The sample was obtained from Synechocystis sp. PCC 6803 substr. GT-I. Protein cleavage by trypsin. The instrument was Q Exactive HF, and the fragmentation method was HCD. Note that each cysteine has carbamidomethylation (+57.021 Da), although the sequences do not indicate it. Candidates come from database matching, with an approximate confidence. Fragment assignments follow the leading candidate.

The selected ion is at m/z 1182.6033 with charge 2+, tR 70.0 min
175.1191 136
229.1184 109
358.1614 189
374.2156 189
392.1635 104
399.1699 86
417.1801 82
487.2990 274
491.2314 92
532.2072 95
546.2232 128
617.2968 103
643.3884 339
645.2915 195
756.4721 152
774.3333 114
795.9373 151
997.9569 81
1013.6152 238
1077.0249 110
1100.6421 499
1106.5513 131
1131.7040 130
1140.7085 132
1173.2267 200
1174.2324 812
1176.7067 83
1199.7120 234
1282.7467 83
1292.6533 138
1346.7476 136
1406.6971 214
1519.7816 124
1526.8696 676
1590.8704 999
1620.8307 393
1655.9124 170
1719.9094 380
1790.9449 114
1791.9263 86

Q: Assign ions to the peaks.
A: y1 (175.1191), y3 (374.2156), y4 (487.2990), y6 (643.3884), y7 (756.4721), y10 (1013.6152), y11 (1100.6421), y12 (1199.7120), y13 (1346.7476), y15 (1590.8704), y15++ (795.9373), y16 (1719.9094), b2 (229.1184), b3 (358.1614), b5 (546.2232), b6 (645.2915), b7 (774.3333), y13-CH4SO (1282.7467), y15-CH4SO (1526.8696), y16-CH4SO (1655.9124), a6 (617.2968), internal PFM[Oxidation] (392.1635), internal EMGV (417.1801), internal PFM[Oxidation]V (491.2314)

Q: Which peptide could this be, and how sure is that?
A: LDEMGVEPFM[Oxidation]VSGSLLGVLAQR
Certainty: very high

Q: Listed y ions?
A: y1, y3, y4, y6, y7, y10, y11, y12, y13, y15 and y16.

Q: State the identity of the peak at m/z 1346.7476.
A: The peak at m/z 1346.7476 is the ion y13, which here means the last 13 residues (MVSGSLLGVLAQR), charge 1+.

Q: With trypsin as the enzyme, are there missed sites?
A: Count: 0.

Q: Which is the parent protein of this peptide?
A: General secretion pathway protein E (gspE, Q55155), residues 481 to 502.